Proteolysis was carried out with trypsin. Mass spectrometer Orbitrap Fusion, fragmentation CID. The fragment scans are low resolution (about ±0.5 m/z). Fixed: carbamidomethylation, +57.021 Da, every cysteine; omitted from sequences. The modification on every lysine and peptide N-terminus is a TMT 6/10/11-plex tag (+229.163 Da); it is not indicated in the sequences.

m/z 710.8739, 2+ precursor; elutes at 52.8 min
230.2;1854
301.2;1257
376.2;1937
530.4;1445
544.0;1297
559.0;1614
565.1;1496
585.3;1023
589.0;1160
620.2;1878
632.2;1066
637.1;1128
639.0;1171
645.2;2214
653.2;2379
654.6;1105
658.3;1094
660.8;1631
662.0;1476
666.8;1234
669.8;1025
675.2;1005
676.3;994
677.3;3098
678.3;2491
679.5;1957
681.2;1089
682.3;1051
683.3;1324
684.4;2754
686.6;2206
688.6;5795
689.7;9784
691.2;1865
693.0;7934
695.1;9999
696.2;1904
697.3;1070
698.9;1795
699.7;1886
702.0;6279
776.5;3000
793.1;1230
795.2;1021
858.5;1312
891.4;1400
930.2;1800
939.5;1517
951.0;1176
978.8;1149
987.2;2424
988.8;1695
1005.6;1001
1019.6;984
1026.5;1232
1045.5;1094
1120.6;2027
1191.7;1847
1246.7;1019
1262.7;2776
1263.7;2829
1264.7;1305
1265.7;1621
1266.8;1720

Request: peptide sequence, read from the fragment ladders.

The precursor's neutral mass is 1419.733 Da, given m/z 710.8739 and charge 2+.

y series, reading in from the C-terminus, initial value water plus a proton (19.018):
y? 645.2: +626.2 = a gap that this step does not resolve
y? 891.4: +246.2 = a gap that fits D + M, or F + V, or M(+15.99) + V (order open)
y? 1019.6: +128.2 = Q
y? 1120.6: +101.0 = T
The gap from the last y ion to the whole peptide (MH+) is 300.1, which corresponds to A with the terminal +229.16

b ions read from the N-terminal end; the starting point is a proton (1.007):
b1 301.2: +300.2 = A with the terminal +229.16
b3 530.4: +229.2 = a gap that fits D + N, or Q + T (order open)
b4 677.3: +146.9 = F
b5 776.5: +99.2 = V
b6 939.5: +163.0 = Y
b7 1026.5: +87.0 = S
b9 1246.7: +220.2 = a gap that fits G + Y (order open)
Spacing between the final b ion and MH+ minus water: 156.0 = R

These singly charged ions give only part of the sequence: ATQFVYS<gap 220.2>R.

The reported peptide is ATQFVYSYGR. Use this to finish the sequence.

The gap of 220.2 is YG, calculated 220.085.
Whole peptide: calculated 1419.735 Da, measured 1419.733.

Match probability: 99%
Peaks accounted for: 645.2 = y_5, 891.4 = y_7, 1019.6 = y_8, 1120.6 = y_9, 301.2 = b_1, 530.4 = b_3, 677.3 = b_4, 776.5 = b_5, 939.5 = b_6, 1026.5 = b_7, 1246.7 = b_9, 702.0 = p-H2O++